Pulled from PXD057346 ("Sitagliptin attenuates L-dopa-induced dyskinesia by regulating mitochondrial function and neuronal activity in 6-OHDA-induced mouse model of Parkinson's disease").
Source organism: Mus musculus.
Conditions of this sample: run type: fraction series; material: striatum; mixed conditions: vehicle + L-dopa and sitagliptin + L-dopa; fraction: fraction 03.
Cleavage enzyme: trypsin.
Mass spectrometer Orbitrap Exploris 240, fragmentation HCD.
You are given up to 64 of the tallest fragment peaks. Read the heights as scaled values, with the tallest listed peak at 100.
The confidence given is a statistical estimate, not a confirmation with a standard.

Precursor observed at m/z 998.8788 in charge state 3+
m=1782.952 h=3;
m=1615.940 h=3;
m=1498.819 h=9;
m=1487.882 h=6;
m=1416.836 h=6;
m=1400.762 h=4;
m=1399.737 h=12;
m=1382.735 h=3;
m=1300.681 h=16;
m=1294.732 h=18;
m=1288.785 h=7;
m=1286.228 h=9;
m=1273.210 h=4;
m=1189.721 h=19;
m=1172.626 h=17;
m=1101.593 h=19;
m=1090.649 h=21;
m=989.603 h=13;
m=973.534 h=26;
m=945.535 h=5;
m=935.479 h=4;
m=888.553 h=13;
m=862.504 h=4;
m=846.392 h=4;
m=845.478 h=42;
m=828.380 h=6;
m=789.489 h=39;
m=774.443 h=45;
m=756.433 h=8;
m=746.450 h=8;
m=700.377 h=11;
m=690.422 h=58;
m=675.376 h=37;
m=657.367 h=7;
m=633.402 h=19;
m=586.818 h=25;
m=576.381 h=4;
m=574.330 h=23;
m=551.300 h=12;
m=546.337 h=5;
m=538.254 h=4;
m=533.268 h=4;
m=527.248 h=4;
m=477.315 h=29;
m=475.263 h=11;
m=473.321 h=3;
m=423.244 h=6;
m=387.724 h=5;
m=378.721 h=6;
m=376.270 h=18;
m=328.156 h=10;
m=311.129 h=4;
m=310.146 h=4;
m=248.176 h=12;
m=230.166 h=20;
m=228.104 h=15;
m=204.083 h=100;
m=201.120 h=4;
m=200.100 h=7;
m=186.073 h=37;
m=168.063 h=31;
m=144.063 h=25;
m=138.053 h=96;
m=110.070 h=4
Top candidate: [+229.1629]-SGTVTVAQQAQVVTTVVGGVTK[+229.1629] and O-linked sugar of composition HexNAc2 (+406.159 Da), position not fixed by the fragments - 90%
Marked peaks: oxonium HexNAc = 204.083, oxonium HexNAc fragment = 138.053, y5 = 690.422, b6 = 774.443, b7 = 845.478, y6 = 789.489, oxonium HexNAc-H2O = 186.073, b5 = 675.376, oxonium HexNAc-2H2O = 168.063, y2 = 477.315, b8 = 973.534, oxonium HexNAc fragment = 144.063, b4 = 574.330, y9 = 1090.649, tag ion = 230.166, y4 = 633.402, y10 = 1189.721, b9 = 1101.593, y1 = 376.270, Y0++ = 1294.732, b10 = 1172.626, b11 = 1300.681, y8 = 989.603, b3 = 475.263, int. AQQ = 328.156, b13 = 1498.819, a6 = 746.450, b6-H2O = 756.433, y11 = 1288.785, int. AQ = 200.100, b5-H2O = 657.367, y12 = 1416.836, y13 = 1487.882, a4 = 546.337, a8 = 945.535, int. TV = 201.120, y3 = 576.381, b12-NH3 = 1382.735, y14 = 1615.940, b16-NH3 = 1782.952